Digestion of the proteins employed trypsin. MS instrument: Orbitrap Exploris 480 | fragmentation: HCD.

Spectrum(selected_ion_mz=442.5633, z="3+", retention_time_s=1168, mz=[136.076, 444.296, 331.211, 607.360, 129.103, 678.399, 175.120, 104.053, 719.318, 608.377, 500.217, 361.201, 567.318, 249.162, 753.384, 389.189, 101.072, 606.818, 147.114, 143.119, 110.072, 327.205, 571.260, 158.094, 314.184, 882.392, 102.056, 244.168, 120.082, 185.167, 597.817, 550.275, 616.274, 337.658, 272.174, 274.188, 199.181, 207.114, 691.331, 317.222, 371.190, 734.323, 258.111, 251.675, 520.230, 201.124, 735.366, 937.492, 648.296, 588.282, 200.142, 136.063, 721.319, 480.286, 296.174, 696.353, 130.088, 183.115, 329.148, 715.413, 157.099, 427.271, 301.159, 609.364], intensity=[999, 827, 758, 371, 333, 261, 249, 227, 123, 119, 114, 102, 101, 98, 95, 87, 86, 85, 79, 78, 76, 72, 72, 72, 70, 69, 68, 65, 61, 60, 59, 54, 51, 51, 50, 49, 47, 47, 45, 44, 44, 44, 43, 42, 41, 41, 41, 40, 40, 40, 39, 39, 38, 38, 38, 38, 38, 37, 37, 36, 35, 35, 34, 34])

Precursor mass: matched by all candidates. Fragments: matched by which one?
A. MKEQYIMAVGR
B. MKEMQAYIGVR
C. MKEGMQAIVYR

B, peptide MKEMQAYIGVR. In terms of matched b and y ions, the counts are 5 for A, 13 for B and 4 for C.

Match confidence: very high
Labelled peaks:
* 175.120 = y(1)
* 274.188 = y(2)
* 331.211 = y(3)
* 444.296 = y(4)
* 607.360 = y(5)
* 678.399 = y(6)
* 937.492 = y(8)
* 597.817 = y(10)(2+)
* 389.189 = b(3)
* 520.230 = b(4)
* 648.296 = b(5)
* 719.318 = b(6)
* 882.392 = b(7)
* 158.094 = y(1)-NH3
* 314.184 = y(3)-NH3
* 427.271 = y(4)-NH3
* 691.331 = a(6)
* 129.103 = internal GV-CO
* 157.099 = internal GV
* 101.072 = immonium Q
* 102.056 = immonium E
* 104.053 = immonium M
* 136.076 = immonium Y